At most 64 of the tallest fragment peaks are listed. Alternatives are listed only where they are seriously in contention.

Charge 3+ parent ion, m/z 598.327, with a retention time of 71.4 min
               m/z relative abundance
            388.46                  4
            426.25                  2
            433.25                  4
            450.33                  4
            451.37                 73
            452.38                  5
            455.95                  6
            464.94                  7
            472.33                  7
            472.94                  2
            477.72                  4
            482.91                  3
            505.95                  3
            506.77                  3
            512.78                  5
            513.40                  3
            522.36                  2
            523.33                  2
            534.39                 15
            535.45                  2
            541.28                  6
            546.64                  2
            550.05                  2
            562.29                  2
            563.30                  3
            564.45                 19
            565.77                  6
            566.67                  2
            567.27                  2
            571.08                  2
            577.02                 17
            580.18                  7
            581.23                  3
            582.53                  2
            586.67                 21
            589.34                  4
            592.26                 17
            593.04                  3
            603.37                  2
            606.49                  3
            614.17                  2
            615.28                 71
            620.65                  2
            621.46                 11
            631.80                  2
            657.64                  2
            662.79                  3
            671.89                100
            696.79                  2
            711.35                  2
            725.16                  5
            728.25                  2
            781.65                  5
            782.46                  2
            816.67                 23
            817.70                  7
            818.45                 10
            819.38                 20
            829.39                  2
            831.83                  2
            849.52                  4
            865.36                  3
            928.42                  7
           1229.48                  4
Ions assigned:
- y(1), 451.37
- y(1) isotope, 452.38
- b(5)++, 464.94
- y(6)++, 482.91
- b(6)++, 522.36
- y(2), 564.45
- b(7)++, 586.67
- prec-H2O+++, 592.26
- b(8)++, 615.28
- y(3), 621.46
- b(9)++, 671.89
- b(4), 829.39
- b(5), 928.42
- b(8), 1229.48
Top hit: [TMTpro]-MYETVDEGLK[TMTpro] (confident)
From protein: Protein O-glucosyltransferase 3 (POGLUT3, Q7Z4H8); Residues: 106-115; Measured neutral mass: 1791.959 Da; Order not shown by the fragments: M1-T4

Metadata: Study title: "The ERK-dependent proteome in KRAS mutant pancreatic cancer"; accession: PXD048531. The sample under study is from Homo sapiens. The sample: material: cultured cells; health: pancreatic ductal adenocarcinoma (KRAS mutant); extract: total peptides (global proteome); multiplexed conditions: SCH772984 1 uM vs vehicle (DMSO), 1 h and 24 h; fraction: 15. Proteins were cut into peptides with trypsin. MS/MS on Orbitrap Fusion Lumos, fragmentation by CID. The fragment scans are low resolution (about ±0.5 m/z).